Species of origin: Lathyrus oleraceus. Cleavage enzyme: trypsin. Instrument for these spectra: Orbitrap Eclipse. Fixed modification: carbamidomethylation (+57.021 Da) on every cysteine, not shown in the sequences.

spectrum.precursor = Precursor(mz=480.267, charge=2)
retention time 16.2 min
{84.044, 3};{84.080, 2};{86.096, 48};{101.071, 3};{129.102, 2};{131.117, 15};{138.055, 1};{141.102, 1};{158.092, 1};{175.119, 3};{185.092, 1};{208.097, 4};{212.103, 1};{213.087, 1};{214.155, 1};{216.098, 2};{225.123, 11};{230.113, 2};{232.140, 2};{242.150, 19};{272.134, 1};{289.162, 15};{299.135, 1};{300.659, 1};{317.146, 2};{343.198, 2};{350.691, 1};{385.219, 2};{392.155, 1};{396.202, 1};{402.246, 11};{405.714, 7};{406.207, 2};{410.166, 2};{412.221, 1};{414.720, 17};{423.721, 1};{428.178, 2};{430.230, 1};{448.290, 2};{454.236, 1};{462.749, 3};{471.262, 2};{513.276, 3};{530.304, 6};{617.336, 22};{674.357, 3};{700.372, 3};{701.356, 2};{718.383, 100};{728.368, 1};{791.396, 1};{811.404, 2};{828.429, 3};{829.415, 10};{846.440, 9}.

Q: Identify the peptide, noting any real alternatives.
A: {"IQTSQIGGR": 0.99}

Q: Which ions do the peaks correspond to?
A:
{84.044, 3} [imm. Q-17];{84.080, 2} [?];{86.096, 48} [imm. L/I];{101.071, 3} [imm. Q];{129.102, 2} [?];{131.117, 15} [?];{138.055, 1} [?];{141.102, 1} [?];{158.092, 1} [y1-17];{175.119, 3} [y1];{185.092, 1} [?];{208.097, 4} [?];{212.103, 1} [QT-18 internal];{213.087, 1} [?];{214.155, 1} [a2];{216.098, 2} [SQ internal];{225.123, 11} [b2-17];{230.113, 2} [QT internal];{232.140, 2} [y2];{242.150, 19} [b2];{272.134, 1} [y3-17];{289.162, 15} [y3];{299.135, 1} [QTS-18 internal];{300.659, 1} [y6-17^2];{317.146, 2} [QTS internal];{343.198, 2} [b3];{350.691, 1} [y7-18^2];{385.219, 2} [y4-17];{392.155, 1} [?];{396.202, 1} [?];{402.246, 11} [y4];{405.714, 7} [?];{406.207, 2} [?];{410.166, 2} [?];{412.221, 1} [b4-18];{414.720, 17} [y8-18^2];{423.721, 1} [y8^2];{428.178, 2} [?];{430.230, 1} [b4];{448.290, 2} [?];{454.236, 1} [?];{462.749, 3} [?];{471.262, 2} [prec-18^2];{513.276, 3} [y5-17];{530.304, 6} [y5];{617.336, 22} [y6];{674.357, 3} [?];{700.372, 3} [y7-18];{701.356, 2} [y7-17];{718.383, 100} [y7];{728.368, 1} [?];{791.396, 1} [?];{811.404, 2} [?];{828.429, 3} [y8-18];{829.415, 10} [y8-17];{846.440, 9} [y8].

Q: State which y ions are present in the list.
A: y1, y2, y3, y4, y5, y6, y7 and y8.

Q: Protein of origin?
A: Uncharacterized protein (KIW84_043268, A0A9D5AUG2, Pisum sativum), residues 427 to 435.

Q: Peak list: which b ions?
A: b2, b3 and b4.

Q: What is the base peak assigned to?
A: m/z 718.383 represents y7, namely the last 7 residues (TSQIGGR), charge 1+.